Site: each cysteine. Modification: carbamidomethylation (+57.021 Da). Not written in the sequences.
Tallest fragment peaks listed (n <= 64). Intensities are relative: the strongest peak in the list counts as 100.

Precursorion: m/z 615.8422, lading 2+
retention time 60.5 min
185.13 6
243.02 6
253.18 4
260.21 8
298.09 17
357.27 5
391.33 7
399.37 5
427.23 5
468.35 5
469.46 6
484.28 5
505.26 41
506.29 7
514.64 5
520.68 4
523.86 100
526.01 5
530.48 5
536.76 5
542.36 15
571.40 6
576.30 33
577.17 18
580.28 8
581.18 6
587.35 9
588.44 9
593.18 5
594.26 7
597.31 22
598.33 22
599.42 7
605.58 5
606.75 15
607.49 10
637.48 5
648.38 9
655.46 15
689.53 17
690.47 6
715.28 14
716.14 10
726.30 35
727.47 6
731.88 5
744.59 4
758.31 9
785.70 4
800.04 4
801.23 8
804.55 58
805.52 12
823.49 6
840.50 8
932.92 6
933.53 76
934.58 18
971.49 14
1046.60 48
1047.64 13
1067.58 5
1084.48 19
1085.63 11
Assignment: ALIQ[+0.9840]DIANMLK (prob. 99%)
Theoretical neutral mass: 1229.6690 Da | Share of listed intensity explained: 72% | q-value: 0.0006 | Source protein: Uncharacterized protein YlbA (ylbA, O34743) | Position in protein: 106-116 | Species: Bacillus subtilis | Measured neutral mass: 1229.670 Da | Residues the ladder does not order: none
Fragment annotation:
523.86	y9(2+)
933.53	y8
804.55	y7
1046.60	y9
505.26	y4
726.30	b7
576.30	y5
1084.48	b10
934.58	y8+i
689.53	y6
298.09	b3
655.46	b6
542.36	b5
606.75	p-18(2+)
971.49	b9
1047.64	y9+i
805.52	y7+i
1085.63	b10+i
580.28	y10(2+)
840.50	b8
260.21	y2
506.29	y4+i
391.33	y3
823.49	b8-17
690.47	y6+i
185.13	b2
727.47	b7+i
1067.58	b10-17
427.23	b4
637.48	b6-18
399.37	a4

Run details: The sample is from Bacillus subtilis subsp. subtilis str. 168. The sample: strain: 168 trp+; material: cells (intracellular proteins); extract: Lys-C digest; method: LTQ Orbitrap Elite, CID. How were the ions fragmented? By CID. MS2 resolution: low (0.5 m/z tolerance).